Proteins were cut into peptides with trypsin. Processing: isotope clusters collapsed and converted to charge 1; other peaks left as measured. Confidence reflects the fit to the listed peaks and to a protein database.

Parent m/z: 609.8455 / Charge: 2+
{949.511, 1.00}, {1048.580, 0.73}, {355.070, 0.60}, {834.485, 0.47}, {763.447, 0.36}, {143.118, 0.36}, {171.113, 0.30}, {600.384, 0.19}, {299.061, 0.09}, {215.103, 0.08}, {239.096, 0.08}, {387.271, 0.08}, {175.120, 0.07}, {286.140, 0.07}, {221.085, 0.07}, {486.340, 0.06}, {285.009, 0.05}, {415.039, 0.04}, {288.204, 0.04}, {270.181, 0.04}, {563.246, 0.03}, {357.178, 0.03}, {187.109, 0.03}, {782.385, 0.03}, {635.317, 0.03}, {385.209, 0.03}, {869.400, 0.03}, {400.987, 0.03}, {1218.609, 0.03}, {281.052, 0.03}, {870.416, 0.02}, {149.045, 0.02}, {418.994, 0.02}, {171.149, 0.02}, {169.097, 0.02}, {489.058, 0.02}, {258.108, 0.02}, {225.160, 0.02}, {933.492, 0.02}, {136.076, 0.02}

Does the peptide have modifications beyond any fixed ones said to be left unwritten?
Modifications to report: none.

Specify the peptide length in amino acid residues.
The peptide has 11 residues.

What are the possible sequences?
AVVDAYNVVIR
Estimated probability: 99%

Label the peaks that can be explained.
{"136.08": "Y immonium", "143.12": "a2+", "171.11": "b2+", "175.12": "y1+", "187.11": "internal VD-CO", "215.10": "internal VD", "270.18": "b3+", "286.14": "internal VDA", "288.20": "y2+", "385.21": "b4+", "387.27": "y3+", "486.34": "y4+", "600.38": "y5+", "763.45": "y6+", "834.49": "y7+", "949.51": "y8+", "1048.58": "y9+"}

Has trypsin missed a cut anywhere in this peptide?
None.

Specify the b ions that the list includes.
b2, b3 and b4.